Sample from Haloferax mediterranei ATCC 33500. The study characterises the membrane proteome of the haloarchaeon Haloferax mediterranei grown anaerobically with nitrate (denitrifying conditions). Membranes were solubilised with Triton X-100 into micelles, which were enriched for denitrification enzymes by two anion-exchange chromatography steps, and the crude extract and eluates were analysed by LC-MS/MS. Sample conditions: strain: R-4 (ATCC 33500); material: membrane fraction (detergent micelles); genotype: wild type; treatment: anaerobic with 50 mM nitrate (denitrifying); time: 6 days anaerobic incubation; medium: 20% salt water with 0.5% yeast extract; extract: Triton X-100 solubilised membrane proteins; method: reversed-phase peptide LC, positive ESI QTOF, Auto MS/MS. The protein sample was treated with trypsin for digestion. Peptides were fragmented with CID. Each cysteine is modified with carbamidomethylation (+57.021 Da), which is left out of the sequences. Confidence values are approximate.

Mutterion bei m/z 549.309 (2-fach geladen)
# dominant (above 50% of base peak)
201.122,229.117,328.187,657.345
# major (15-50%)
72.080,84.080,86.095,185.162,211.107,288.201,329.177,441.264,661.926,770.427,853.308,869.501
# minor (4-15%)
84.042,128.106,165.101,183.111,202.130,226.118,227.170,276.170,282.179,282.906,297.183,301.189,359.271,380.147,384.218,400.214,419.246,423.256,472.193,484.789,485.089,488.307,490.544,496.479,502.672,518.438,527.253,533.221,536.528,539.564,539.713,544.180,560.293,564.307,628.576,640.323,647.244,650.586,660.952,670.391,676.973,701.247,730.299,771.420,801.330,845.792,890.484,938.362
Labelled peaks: 560.293 is y4, 657.345 is y5 +P, 329.177 is y5++, 770.427 is y6 +L, 869.501 is y7 +V, 484.789 is y8++ +V, 229.117 is b2 +EV, 328.187 is b3 +V, 441.264 is b4 +L, 640.323 is y5-NH3, 211.107 is b2-H2O, 423.256 is b4-H2O, 201.122 is a2, 226.118 is int. PQ, 72.080 is imm V, 86.095 is imm L/I
Best candidate: EVVLPQAWR (almost certain, 99%)
Explained intensity: 47%
Cleavages seen: 5 of 8
From protein: ABC-type glutamine/glutamate/polar amino acids transport system, permease protein (glnP, I3R7B5)
Location: 191-199
Neutral mass: 1096.603 Da
Residues whose order the peaks leave open: Q6-R9